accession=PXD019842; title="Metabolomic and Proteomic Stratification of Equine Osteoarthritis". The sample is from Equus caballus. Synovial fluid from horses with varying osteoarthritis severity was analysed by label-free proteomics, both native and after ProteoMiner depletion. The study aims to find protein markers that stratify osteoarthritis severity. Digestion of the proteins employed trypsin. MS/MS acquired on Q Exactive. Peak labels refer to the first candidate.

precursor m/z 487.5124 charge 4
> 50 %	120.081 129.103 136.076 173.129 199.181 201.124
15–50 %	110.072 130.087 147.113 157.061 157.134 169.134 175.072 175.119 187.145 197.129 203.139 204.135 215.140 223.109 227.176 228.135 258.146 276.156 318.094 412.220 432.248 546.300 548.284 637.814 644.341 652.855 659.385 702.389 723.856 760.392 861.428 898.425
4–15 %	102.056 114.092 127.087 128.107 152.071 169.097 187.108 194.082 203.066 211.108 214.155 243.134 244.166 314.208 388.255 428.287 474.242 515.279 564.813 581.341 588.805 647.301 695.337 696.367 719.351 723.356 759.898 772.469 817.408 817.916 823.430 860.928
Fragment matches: {"102.056": "imm(E)", "129.103": "y1-H2O", "130.087": "y1-NH3", "136.076": "imm(Y)", "147.113": "y1", "199.181": "a2", "227.176": "b2", "258.146": "y2-H2O", "276.156": "y2", "314.208": "b3", "318.094": "internal SDD", "412.220": "y6^2", "548.284": "internal IRDY", "644.341": "b11^2", "652.855": "y10^2", "702.389": "y11^2", "759.898": "y12^2", "817.408": "y13^2", "817.916": "y13^2 M+1", "823.430": "y6", "860.928": "y14^2", "861.428": "y14^2 M+1"}
Best candidate: ILSDDVPIRDYRIDEK, 0.99
PTMs: none
Elemental formula: C85H139N23O29
Monoisotopic mass: 1946.0109 Da
Precursor error: +4.9 ppm
Protein: UV excision repair protein RAD23 (RAD23A, F6RYA7)
Taxon: Equus caballus
Precursor neutral mass: 1946.020 Da